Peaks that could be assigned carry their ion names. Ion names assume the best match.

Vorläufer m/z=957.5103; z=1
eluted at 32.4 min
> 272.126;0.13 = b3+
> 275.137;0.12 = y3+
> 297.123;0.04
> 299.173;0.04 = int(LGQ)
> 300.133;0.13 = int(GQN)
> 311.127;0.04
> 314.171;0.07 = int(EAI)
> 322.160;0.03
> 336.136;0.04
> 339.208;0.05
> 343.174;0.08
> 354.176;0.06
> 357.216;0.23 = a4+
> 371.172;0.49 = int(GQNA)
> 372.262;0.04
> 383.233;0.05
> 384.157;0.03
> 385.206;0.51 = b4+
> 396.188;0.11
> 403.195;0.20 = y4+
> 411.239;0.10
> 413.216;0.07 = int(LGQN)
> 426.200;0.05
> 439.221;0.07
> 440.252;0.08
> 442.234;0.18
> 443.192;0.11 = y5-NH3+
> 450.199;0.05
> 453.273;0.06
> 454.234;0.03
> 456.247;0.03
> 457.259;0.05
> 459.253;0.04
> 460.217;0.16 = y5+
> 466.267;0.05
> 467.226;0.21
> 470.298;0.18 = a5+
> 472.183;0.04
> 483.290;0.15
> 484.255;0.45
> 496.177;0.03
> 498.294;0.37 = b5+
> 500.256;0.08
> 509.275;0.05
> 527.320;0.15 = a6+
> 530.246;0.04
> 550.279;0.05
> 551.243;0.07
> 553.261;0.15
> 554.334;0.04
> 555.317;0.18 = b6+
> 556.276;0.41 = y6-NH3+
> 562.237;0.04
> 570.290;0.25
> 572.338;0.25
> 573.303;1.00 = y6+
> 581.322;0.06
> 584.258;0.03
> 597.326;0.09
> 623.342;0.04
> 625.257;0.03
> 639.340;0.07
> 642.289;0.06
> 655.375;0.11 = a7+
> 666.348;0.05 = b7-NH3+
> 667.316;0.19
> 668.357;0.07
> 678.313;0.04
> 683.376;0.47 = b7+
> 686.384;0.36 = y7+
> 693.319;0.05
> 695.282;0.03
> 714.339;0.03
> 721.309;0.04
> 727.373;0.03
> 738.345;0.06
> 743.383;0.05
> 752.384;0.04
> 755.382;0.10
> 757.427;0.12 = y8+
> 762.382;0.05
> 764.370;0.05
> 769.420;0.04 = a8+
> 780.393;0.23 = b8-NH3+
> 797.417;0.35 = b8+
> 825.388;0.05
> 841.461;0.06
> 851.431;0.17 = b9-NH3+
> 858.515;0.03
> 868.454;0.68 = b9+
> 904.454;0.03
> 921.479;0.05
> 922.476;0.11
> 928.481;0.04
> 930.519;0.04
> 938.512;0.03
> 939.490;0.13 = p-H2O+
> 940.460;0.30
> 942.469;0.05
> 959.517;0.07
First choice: AEAILGQNAA, firm, 99%
PTMs: none | Chemical formula: C40H68N12O15 | Matched intensity: 58% | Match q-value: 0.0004 | Organism: Homo sapiens

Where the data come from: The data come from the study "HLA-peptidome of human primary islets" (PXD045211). The specimen is from Homo sapiens. Conditions of this sample: material: pancreatic islets; clinical group: non-diabetic donor; treatment: none (untreated); extract: HLA class I-bound peptides (W6/32 immunoprecipitation). Note that the peptides were measured with no protease digestion. The instrument used was timsTOF SCP.